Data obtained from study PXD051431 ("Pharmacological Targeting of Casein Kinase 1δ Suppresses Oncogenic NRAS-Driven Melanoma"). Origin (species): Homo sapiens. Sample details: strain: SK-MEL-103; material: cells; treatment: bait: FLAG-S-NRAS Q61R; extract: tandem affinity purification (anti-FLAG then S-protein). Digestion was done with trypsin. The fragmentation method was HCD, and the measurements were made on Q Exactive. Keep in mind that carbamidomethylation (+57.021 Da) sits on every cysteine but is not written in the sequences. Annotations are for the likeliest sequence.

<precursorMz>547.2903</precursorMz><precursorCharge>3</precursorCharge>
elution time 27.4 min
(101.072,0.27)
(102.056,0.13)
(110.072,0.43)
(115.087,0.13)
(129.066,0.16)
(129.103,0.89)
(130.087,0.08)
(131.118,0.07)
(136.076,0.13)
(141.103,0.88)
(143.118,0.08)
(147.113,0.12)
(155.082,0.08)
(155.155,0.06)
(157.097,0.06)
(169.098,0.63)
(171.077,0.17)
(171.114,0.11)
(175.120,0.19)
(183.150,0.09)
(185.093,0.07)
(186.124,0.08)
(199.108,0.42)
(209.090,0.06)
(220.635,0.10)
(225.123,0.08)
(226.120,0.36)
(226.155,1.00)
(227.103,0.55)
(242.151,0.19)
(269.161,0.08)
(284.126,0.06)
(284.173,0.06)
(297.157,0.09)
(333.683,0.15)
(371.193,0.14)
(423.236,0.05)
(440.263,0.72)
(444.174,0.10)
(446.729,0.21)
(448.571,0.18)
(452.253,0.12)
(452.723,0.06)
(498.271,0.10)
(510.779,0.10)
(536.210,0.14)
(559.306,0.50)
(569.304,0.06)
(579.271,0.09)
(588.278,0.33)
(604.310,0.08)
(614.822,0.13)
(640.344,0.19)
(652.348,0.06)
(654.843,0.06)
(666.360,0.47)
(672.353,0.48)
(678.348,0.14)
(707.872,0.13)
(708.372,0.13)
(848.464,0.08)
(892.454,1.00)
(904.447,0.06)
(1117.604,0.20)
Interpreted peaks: 101.07: a2; 102.06: imm. E; 129.07: b2; 175.12: y1; 220.64: y4^2+; 226.12: b3; 269.16: a4; 297.16: b4; 333.68: y6^2+; 440.26: y4; 446.73: y8^2+; 452.25: internal PEPK; 510.78: y9^2+; 559.31: y10^2+; 569.30: y5; 614.82: y11-H2O^2+; 666.36: y6; 672.35: y12^2+; 678.35: internal PEPKPE; 707.87: y13^2+; 708.37: y13^2+ iso1; 892.45: y8; 1117.60: y10
Peptide: GAPAPEPKPEPEPPAR (secure, 99%)
Formula: C73H114N20O23; Calculated mass: 1638.8366 Da; Bond coverage: 10 of 15; Source protein: EF-hand domain-containing protein D1 (EFHD1, Q9BUP0); Protein positions: 30-45; Species: Homo sapiens; Measured neutral mass: 1638.849 Da; Residues the ladder does not order: G1-A2, P5-E6, P9-E10, P13-A15